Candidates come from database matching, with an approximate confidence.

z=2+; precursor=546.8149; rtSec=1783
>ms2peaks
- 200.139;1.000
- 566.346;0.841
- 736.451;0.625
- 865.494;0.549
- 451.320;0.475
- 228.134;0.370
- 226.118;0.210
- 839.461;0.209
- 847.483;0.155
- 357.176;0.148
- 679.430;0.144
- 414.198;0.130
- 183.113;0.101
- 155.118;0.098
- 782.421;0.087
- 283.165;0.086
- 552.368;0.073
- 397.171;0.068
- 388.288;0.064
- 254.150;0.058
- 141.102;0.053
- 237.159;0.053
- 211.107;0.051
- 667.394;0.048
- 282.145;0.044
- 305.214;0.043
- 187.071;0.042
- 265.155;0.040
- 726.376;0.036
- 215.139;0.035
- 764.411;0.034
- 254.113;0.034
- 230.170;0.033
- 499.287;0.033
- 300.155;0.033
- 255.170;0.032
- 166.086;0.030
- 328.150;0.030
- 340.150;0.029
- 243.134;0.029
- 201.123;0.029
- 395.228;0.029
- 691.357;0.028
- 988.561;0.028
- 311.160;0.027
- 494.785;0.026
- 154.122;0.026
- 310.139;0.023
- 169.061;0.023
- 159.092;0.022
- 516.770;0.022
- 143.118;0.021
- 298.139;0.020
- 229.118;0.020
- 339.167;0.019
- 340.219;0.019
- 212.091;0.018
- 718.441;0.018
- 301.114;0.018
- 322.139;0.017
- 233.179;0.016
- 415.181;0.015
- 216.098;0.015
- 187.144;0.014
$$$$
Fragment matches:
ion	m/z
y1	451.320
y2	566.346
y3	679.430
y4	736.451
y5	865.494
b2	228.134
b3	357.176
b4	414.198
y4-H2O	718.441
y5-H2O	847.483
b2-NH3	211.107
b3-H2O	339.167
b3-NH3	340.150
b4-NH3	397.171
a2	200.139
internal-EG-H2O	169.061
internal-EG	187.071
internal-ID-CO	201.123
internal-IE-CO	215.139
internal-ID	229.118
internal-IE	243.134
internal-IEG-H2O	282.145
internal-IEG	300.155
internal-EGID	415.181
cleaved tag	305.214
Proposed peptide: NIEGIDK[TMTpro]
Assignment confidence: 98%
PTMs: a TMTpro tag on K7; Monoisotopic mass: 1091.6147 Da; Intensity explained: 73%; Backbone bonds with an ion: 5 of 6; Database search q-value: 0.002; From protein: Protein phosphatase 1 regulatory subunit 7 (Ppp1r7, Q3UM45); Protein positions: 157-163; Organism: Mus musculus; Observed mass: 1091.615 Da; Order taken from the database: N1-I2

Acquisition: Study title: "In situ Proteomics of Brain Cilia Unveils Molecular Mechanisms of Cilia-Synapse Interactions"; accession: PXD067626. The biological source of the sample is Mus musculus. Sample details: extract: streptavidin-enriched biotinylated proteins; fraction: fraction 1. Protease for the digest: trypsin. The fragments were produced by HCD.